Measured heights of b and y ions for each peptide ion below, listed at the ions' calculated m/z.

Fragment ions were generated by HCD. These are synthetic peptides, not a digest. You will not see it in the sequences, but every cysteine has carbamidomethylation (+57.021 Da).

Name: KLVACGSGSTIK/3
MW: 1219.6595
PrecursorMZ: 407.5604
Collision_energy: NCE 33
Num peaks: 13
147.113 100 y1
206.650 5 b4^2
242.186 21 b2
260.197 32 y2
341.255 54 b3
361.245 19 y3
412.292 69 b4
448.277 21 y4
505.298 68 y5
572.323 8 b5
592.330 40 y6
629.344 16 b6
649.352 66 y7

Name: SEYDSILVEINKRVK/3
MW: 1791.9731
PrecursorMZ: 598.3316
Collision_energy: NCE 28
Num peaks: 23
147.113 2 y1
217.082 37 b2
246.181 1 y2
379.256 1 y6^2
380.145 2 b3
402.282 1 y3
443.777 1 y7^2
493.311 3 y8^2
495.172 1 b4
530.377 1 y4
549.853 9 y9^2
582.204 1 b5
606.395 6 y10^2
644.420 2 y5
649.911 18 y11^2
707.425 30 y12^2
757.504 2 y6
788.956 100 y13^2
853.478 4 y14^2
886.547 4 y7
985.615 3 y8
1098.699 2 y9
1298.815 1 y11

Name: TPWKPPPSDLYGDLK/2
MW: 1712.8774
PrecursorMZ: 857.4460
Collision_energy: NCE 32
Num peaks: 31
147.113 3 y1
199.108 12 b2
260.197 9 y2
375.224 1 y3
385.187 18 b3
432.245 3 y4
503.753 1 b9^2
504.256 1 y9^2
513.282 14 b4
552.782 7 y10^2
560.295 1 b10^2
595.309 3 y5
601.309 11 y11^2
610.335 3 b5
665.356 4 y12^2
708.393 7 y6
727.851 2 b13^2
758.396 1 y13^2
806.922 1 y14^2
823.420 1 y7
910.452 1 y8
1006.499 1 b9
1007.504 11 y9
1104.557 26 y10
1119.583 1 b10
1201.610 100 y11
1282.647 1 b11
1329.705 5 y12
1339.668 1 b12
1454.695 2 b13
1515.784 2 y13

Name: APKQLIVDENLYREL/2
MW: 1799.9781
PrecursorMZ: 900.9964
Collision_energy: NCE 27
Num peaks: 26
132.102 1 y1
169.097 21 b2
297.192 38 b3
417.246 15 y3
425.251 43 b4
538.335 50 b5
580.309 19 y4
651.419 47 b6
693.393 8 y5
750.487 29 b7
770.928 16 b13^2
807.436 16 y6
816.951 90 y13^2
835.449 22 b14^2
865.478 55 y14^2
936.479 42 y7
994.557 7 b9
1051.505 57 y8
1108.600 3 b10
1150.574 100 y9
1221.684 7 b11
1263.658 83 y10
1376.742 66 y11
1384.747 6 b12
1504.801 50 y12
1632.896 19 y13

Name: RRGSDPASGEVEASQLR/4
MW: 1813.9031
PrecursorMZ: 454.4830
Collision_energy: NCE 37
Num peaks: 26
157.108 1 b2^2
175.119 15 y1
252.150 2 y4^2
286.649 66 b5^2
288.203 10 y2
313.210 1 b2
335.175 4 b6^2
370.694 7 b7^2
414.210 15 b8^2
416.262 9 y3
442.720 25 b9^2
457.263 1 b4
466.246 1 y8^2
503.294 33 y4
507.242 100 b10^2
556.776 10 b11^2
572.290 34 b5
574.331 52 y5
621.297 10 b12^2
669.343 1 b6
703.373 30 y6
723.347 3 y14^2
802.442 3 y7
884.433 2 b9
1013.476 2 b10
1146.575 1 y11

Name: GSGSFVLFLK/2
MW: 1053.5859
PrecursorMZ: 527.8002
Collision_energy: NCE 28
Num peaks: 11
145.061 57 b2
147.113 44 y1
260.197 29 y2
289.114 17 b4
383.747 13 y6^2
407.265 44 y3
520.349 52 y4
619.418 62 y5
766.486 91 y6
853.518 33 y7
910.540 100 y8

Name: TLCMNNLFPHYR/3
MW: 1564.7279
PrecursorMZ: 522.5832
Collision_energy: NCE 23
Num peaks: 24
175.119 2 y1
215.139 18 b2
238.124 1 y3^2
286.651 5 y4^2
338.182 2 y2
360.185 3 y5^2
375.170 3 b3
416.727 1 y6^2
473.748 1 y7^2
475.241 2 y3
506.210 1 b4
530.770 5 y8^2
572.294 34 y4
596.290 15 y9^2
620.253 1 b5
676.305 100 y10^2
719.362 10 y5
732.847 2 y11^2
734.296 5 b6
832.446 1 y6
847.380 4 b7
946.489 1 y7
994.448 1 b8
1060.532 2 y8

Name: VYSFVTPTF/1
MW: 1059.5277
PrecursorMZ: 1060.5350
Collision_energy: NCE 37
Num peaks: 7
166.086 20 y1
263.139 100 b2
267.134 70 y2
350.171 64 b3
364.187 75 y3
465.234 20 y4
497.239 11 b4

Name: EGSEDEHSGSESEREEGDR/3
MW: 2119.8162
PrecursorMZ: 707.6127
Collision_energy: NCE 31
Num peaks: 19
175.119 63 y1
187.071 8 b2
274.103 3 b3
347.167 5 y3
381.180 12 y6^2
476.210 3 y4
489.218 18 y8^2
518.173 4 b5
605.253 4 y5
625.766 41 y11^2
669.282 100 y12^2
737.811 89 y13^2
784.274 11 b7
802.333 43 y14^2
859.846 47 y15^2
924.367 19 y16^2
967.883 19 y17^2
973.860 32 b18^2
996.394 4 y18^2

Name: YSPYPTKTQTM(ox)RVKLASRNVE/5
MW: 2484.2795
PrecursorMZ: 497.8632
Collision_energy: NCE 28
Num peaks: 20
148.060 35 y1
251.103 17 b2
348.155 2 b3
440.247 2 y11^3
458.764 1 y8^2
508.298 2 y9^2
517.273 1 y4
550.298 5 y14^3
592.996 6 y15^3
604.305 4 y5
604.322 4 b15^3
626.679 7 y16^3
659.030 100 y17^3
675.342 3 y6
710.390 2 y12^2
713.384 17 y18^3
788.426 2 y7
824.944 4 y14^2
888.991 2 y15^2
939.515 1 y16^2

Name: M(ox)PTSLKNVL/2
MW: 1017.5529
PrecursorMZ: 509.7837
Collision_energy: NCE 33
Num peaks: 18
132.102 67 y1
231.170 35 y2
245.095 100 b2
337.681 3 b6^2
346.143 15 b3
394.702 21 b7^2
433.175 7 b4
436.266 24 y8^2
444.236 22 b8^2
473.308 36 y4
546.259 22 b5
586.392 16 y5
673.424 25 y6
674.354 42 b6
774.472 32 y7
788.397 30 b7
871.525 29 y8
887.466 11 b8